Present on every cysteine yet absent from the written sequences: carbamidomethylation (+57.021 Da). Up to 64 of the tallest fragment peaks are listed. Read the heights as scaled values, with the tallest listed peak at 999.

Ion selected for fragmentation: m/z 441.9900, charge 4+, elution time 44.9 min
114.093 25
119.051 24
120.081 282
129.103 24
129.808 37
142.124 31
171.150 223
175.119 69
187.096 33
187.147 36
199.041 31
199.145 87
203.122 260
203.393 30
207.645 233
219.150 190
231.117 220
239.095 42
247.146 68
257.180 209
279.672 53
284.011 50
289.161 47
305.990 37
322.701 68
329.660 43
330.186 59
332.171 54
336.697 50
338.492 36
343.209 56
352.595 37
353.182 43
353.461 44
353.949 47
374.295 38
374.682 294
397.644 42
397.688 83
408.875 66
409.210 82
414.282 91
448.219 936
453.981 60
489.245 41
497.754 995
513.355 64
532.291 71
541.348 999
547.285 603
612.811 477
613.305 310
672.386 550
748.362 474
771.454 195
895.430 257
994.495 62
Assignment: VRSVVMVVFSEDKNR, 0.90
Modifications: none; Error: -2.5 ppm; Explained intensity: 81%; Bond coverage: 9 of 14; From protein: Grainyhead-like protein 2 homolog (GRHL2, Q6ISB3); Residues: 296-310; Precursor neutral mass: 1763.931 Da; Residues the ladder does not order: V1-S3, S10-E11, D12-K13
Fragment ions:
114.093 25 unassigned
119.051 24 unassigned
120.081 282 b2-NH3^2+
129.103 24 unassigned
129.808 37 unassigned
142.124 31 unassigned
171.150 223 internal-VV-CO
175.119 69 y1
187.096 33 unassigned
187.147 36 unassigned
199.041 31 unassigned
199.145 87 internal-VV
203.122 260 internal-VM-CO
203.393 30 unassigned
207.645 233 unassigned
219.150 190 internal-VF-CO
231.117 220 internal-VM
239.095 42 unassigned
247.146 68 internal-VF
257.180 209 unassigned
279.672 53 unassigned
284.011 50 unassigned
289.161 47 y2
305.990 37 unassigned
322.701 68 unassigned
329.660 43 unassigned
330.186 59 internal-VVM
332.171 54 y8^3+
336.697 50 b6^2+
338.492 36 unassigned
343.209 56 b3
352.595 37 unassigned
353.182 43 unassigned
353.461 44 unassigned
353.949 47 unassigned
374.295 38 unassigned
374.682 294 y6^2+
397.644 42 unassigned
397.688 83 unassigned
408.875 66 y10^3+
409.210 82 y10^3+ 13C
414.282 91 unassigned
448.219 936 y7^2+
453.981 60 unassigned
489.245 41 y8-NH3^2+
497.754 995 y8^2+
513.355 64 a5
532.291 71 y4
541.348 999 b5
547.285 603 y9^2+
612.811 477 y10^2+
613.305 310 unassigned
672.386 550 b6
748.362 474 y6
771.454 195 b7
895.430 257 y7
994.495 62 y8

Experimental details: The sample analysed here came from Homo sapiens. The protein sample was treated with trypsin for digestion. Fragmentation method: HCD.